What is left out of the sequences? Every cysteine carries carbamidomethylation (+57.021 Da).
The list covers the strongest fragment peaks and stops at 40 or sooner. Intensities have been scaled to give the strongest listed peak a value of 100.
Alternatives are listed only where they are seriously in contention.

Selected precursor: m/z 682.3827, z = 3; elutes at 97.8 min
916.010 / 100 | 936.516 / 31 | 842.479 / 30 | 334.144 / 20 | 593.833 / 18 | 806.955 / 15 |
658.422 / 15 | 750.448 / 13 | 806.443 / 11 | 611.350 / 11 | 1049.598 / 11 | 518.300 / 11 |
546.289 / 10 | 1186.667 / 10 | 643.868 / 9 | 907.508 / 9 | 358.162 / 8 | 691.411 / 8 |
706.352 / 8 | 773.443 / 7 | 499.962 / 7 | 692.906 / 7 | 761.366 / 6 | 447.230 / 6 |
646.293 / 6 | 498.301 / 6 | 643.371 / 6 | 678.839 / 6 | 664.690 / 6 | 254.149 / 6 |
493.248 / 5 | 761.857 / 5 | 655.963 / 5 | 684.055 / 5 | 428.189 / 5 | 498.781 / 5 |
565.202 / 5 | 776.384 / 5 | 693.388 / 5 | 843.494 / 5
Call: TIFADLVVHLYDEILKR (99%)
Chemical formula: C96H153N23O26
Calculated mass: 2044.1357 Da
Error: -4.6 ppm
Bond coverage: 10 of 16
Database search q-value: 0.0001
Measured neutral mass: 2044.126 Da
Order taken from the database: T1-I2, D5-L6, E13-R17
Assignments: 916.010 is y15^2; 936.516 is y7; 842.479 is y14^2; 593.833 is y9^2; 806.955 is y13^2; 658.422 is y5; 1049.598 is y8; 1186.667 is y9; 907.508 is y15-17^2; 358.162 is int DEI; 773.443 is y6; 692.906 is y11^2; 643.371 is y10^2; 498.781 is b9^2

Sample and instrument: Organism of origin: Adineta vaga. Conditions of this sample: material: whole animal soluble protein extract. Protein cleavage by trypsin. Source instrument: timsTOF Pro.